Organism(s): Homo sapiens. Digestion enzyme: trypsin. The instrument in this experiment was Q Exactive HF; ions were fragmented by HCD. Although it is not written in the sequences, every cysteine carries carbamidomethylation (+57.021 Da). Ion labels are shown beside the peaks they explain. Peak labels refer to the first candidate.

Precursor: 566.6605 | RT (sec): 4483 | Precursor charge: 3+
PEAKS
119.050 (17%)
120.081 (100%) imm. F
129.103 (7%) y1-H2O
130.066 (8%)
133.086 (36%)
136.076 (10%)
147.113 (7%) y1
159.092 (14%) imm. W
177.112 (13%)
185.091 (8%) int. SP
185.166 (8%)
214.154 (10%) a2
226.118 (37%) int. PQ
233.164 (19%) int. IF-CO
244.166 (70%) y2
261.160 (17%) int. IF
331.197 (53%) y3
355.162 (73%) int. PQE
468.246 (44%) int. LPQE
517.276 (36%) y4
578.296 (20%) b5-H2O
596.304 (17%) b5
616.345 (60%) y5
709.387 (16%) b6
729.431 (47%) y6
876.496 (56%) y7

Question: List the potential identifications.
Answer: QLPQEIIFLVWSPK
Chance of being right: 0.99
Other candidates: none found